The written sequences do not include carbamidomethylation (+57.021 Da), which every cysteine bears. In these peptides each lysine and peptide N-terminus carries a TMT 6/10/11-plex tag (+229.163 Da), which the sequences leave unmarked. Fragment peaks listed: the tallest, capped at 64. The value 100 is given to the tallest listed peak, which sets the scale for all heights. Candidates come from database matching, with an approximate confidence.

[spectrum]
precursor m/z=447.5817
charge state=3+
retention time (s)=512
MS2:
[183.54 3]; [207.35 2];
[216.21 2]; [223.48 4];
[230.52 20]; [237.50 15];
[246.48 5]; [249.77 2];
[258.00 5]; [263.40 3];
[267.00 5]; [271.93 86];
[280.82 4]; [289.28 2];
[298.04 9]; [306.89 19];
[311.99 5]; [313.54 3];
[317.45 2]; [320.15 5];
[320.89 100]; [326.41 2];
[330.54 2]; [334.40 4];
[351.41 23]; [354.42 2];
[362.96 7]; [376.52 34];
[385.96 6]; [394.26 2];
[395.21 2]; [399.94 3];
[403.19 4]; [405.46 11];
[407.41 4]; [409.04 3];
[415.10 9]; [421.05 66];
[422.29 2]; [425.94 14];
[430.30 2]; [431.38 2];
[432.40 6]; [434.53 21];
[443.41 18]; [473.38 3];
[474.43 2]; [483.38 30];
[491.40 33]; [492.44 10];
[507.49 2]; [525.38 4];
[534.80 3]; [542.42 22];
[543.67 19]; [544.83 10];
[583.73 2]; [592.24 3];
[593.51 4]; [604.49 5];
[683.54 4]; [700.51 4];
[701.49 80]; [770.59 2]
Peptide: SRS[+79.9663]PLDK (0.95)
Molecular formula: C49[13C]8H100N13[15N]2O19P
Calculated mass: 1339.7267 Da
Cleavages seen: 6 of 6
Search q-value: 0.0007
Protein match: RNA-binding protein 15 (RBM15, Q96T37)
Taxon: Homo sapiens
Precursor neutral mass: 1339.723 Da
Fragment matches:
376.52 → y(1)
491.40 → y(2)
604.49 → y(3)
701.49 → y(4)
351.41 → y(4)++
317.45 → b(1)
237.50 → b(2)++
483.38 → b(6)++
770.59 → y(5)-H3PO4
385.96 → y(5)-H3PO4++
542.42 → b(3)-H3PO4
271.93 → b(3)-H3PO4++
434.53 → b(6)-H3PO4++
289.28 → a(1)
425.94 → b(5)++ or y(5)-H2O++
415.10 → prec-H3PO4+++
492.44 → y(2) isotope

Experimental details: Sample source (organism): Homo sapiens. Proteins were cut into peptides with trypsin. Precursors were fragmented using CID; instrument: Orbitrap Fusion Lumos. Fragment m/z values are accurate only to about 0.5.